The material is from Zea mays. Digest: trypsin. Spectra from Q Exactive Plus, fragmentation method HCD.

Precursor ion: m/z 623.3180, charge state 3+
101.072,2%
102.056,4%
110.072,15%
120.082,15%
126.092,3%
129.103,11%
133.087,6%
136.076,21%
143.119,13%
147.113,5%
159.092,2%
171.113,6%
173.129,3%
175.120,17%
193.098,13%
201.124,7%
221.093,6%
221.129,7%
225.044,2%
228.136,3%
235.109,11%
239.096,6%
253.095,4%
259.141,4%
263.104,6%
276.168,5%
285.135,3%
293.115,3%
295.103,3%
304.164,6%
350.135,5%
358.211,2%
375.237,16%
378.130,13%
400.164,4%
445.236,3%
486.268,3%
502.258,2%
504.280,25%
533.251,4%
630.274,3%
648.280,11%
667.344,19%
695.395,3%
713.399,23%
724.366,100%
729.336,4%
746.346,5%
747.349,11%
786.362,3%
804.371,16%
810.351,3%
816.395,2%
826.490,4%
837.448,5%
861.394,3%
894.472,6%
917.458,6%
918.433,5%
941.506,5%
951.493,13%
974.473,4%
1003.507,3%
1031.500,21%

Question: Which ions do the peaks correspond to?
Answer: 102.056: imm E; 110.072: imm H; 120.082: imm F; 136.076: imm Y; 143.119: internal GL-CO; 171.113: internal GL; 173.129: internal VT-CO; 175.120: y1; 193.098: internal GY-CO; 201.124: internal VT; 221.093: internal GY; 221.129: a2; 228.136: internal GLG; 253.095: internal HD; 259.141: y2-NH3; 276.168: y2; 285.135: internal FH; 293.115: internal YE; 350.135: internal GYE; 358.211: y3-NH3; 375.237: y3; 400.164: internal FHD; 486.268: y4-H2O; 504.280: y4; 533.251: b4; 630.274: b5-H2O; 648.280: b5; 667.344: y5; 724.366: y6; 729.336: b6-H2O; 747.349: b6; 786.362: b7-H2O; 804.371: b7; 837.448: y7; 894.472: y8; 917.458: b8; 951.493: y9; 974.473: b9; 1003.507: a10; 1031.500: b10

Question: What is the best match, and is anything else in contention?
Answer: TFFHDVGLGGIGYEVTR
Conf.: 99%

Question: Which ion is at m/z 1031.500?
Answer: The m/z 1031.500 peak is b10, meaning the first 10 residues (TFFHDVGLGG), charge 1+.

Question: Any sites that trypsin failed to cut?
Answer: No site was missed.

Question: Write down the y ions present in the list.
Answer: y1, y2, y3, y4, y5, y6, y7, y8 and y9.

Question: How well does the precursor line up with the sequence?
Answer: Calculated m/z: 623.3161; error: +3.1 ppm.